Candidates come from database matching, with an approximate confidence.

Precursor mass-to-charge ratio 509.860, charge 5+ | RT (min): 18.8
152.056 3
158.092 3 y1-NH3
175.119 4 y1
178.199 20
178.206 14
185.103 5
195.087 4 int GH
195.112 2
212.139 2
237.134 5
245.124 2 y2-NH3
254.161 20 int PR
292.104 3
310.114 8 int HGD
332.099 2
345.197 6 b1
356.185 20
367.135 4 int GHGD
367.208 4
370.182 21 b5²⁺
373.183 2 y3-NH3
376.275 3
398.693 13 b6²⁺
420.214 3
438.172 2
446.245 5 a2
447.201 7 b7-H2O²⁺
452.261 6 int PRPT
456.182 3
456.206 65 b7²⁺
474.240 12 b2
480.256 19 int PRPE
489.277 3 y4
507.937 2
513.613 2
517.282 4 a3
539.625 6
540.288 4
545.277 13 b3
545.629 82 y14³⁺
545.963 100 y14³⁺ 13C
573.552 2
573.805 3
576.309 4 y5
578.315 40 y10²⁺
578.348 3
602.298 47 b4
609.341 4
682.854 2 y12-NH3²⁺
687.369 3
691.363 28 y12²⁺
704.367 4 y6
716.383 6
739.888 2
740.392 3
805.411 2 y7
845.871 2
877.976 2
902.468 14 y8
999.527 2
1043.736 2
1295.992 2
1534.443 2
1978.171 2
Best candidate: (+229.16)-DEAGHGDPRPEPRPTQSVQSR
Confidence: firm, 99%
Molecular formula: C102[13C]4H170N35[15N]O37
Matched intensity: 79%
Backbone bonds with an ion: 15 of 20
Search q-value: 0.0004
From protein: Serine/threonine-protein kinase TAO3 (Taok3, Q8BYC6)
Residues: 405-425
Neutral mass: 2544.264 Da

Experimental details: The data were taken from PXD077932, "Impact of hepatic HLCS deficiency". Species sampled: Mus musculus. Sample details: run type: fraction series; material: liver; genotype: Hlcs floxed; time: 24 h fasted; tmt mix: eGFP-injected control and iCre-injected Hlcs liver knockout; fraction: 20. Digestion: trypsin. Fragmentation was carried out by HCD, with Orbitrap Fusion Lumos as the instrument.